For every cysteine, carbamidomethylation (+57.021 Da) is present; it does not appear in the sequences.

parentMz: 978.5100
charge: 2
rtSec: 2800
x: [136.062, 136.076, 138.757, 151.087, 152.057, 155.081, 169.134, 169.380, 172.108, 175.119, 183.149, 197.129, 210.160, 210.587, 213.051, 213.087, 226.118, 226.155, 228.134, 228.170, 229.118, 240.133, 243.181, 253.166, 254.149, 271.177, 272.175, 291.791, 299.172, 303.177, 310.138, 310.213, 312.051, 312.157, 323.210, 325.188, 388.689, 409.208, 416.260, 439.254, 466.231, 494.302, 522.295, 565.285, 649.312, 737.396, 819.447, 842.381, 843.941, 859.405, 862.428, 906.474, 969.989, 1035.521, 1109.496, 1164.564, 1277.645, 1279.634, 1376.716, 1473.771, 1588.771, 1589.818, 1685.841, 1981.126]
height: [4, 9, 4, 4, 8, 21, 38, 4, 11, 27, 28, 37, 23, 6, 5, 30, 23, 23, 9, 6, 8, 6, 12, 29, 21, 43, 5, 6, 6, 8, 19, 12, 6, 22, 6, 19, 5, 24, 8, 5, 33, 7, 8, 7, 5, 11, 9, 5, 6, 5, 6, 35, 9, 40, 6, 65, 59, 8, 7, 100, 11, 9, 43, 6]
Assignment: (+43.01)-KVPDPVLEESFQQLQR - very strong
Calculated mass: 1955.0112 Da
Precursor error: -3.0 ppm
Backbone bonds with an ion: 12 of 15
Protein's organism: Homo sapiens
Precursor neutral mass: 1955.005 Da
Residues the ladder does not order: P3-D4, F11-Q13
Explained peaks:
1473.77 → y12
1164.56 → y9
1277.65 → y10
1685.84 → y14
271.18 → b2
1035.52 → y8
169.13 → int(VP-CO)
197.13 → int(VP)
906.47 → y7
466.23 → b4-NH3
213.09 → int(PD)
253.17 → b2-H2O
175.12 → y1
409.21 → int(VPDP)
312.16 → int(VPD)
254.15 → b2-NH3
310.14 → int(PDP)
243.18 → a2
310.21 → int(PVL)
172.11 → b1
737.40 → y12++
969.99 → precursor-NH3++
819.45 → y6
416.26 → y3
303.18 → y2
522.30 → int(PDPVL)
1376.72 → y11
439.25 → int(PVLE)

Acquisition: Taxon: Homo sapiens. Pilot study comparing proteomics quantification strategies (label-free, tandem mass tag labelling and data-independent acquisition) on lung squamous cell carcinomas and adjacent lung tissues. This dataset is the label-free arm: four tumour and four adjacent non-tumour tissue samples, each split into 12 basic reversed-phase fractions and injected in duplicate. Experimental condition: material: lung tissue; clinical group: lung squamous cell carcinoma tumor; method: label-free LC-MS/MS, Q Exactive, basic reversed-phase fractionation; fraction: bRPLC fraction 05. The digest was prepared with trypsin. Fragment ions were generated by HCD.